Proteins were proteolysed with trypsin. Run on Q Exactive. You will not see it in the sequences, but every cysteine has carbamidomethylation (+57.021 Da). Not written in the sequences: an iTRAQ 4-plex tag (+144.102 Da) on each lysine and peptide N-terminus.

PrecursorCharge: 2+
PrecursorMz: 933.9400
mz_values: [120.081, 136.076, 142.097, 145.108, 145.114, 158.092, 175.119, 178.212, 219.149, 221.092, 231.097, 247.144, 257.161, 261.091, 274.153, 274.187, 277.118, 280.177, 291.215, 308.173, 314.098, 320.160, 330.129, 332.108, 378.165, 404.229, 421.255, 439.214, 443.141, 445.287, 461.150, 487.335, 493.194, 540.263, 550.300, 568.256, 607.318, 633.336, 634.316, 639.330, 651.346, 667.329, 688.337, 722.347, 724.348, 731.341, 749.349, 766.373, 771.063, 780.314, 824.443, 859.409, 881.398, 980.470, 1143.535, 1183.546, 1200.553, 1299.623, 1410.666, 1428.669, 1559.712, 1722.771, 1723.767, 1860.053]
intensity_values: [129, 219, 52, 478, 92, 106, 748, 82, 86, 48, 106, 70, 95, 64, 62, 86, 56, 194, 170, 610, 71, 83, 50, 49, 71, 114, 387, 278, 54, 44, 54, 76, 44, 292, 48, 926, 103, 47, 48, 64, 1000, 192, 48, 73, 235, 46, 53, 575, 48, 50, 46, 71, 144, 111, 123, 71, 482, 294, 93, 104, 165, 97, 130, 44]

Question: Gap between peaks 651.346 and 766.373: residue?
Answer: Difference 115.027, in line with aspartate (D) (residue mass 115.027).

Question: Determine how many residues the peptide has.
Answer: Residues: 14.

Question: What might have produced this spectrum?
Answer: {"YMEVGYVDDTEFVR": "99%"}

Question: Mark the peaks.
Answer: 120.081 (imm. F) | 136.076 (imm. Y) | 145.108 (whole tag) | 158.092 (y1-NH3) | 175.119 (y1) | 219.149 (FV-CO internal) | 221.092 (GY internal) | 231.097 (TE internal) | 247.144 (FV internal) | 257.161 (y2-NH3) | 261.091 (ME internal) | 274.187 (y2) | 277.118 (EF internal) | 280.177 (a1) | 308.173 (b1) | 314.098 (DDT-H2O internal) | 320.160 (VGY internal) | 330.129 (VDD internal) | 332.108 (DDT internal) | 378.165 (YVD internal) | 404.229 (y3-NH3) | 421.255 (y3) | 439.214 (b2) | 461.150 (DDTE internal) | 493.194 (YVDD internal) | 540.263 (a3) | 550.300 (y4) | 568.256 (b3) | 633.336 (y5-H2O) | 634.316 (y5-NH3) | 639.330 (a4) | 651.346 (y5) | 667.329 (b4) | 724.348 (b5) | 749.349 (y6-NH3) | 766.373 (y6) | 881.398 (y7) | 980.470 (y8) | 1143.535 (y9) | 1200.553 (y10) | 1299.623 (y11) | 1410.666 (y12-H2O) | 1428.669 (y12) | 1559.712 (y13)

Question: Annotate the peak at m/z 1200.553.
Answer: The ion y10 gives the peak at m/z 1200.553; it corresponds to the last 10 residues (GYVDDTEFVR), charge 1+.

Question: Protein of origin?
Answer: H-2 class I histocompatibility antigen, K-B alpha chain (H2-K1, P01901), residues 43 to 56; the same sequence is also encoded elsewhere (other genes: 1).

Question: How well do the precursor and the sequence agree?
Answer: m/z calculated: 933.9387. Resulting error: +1.4 ppm.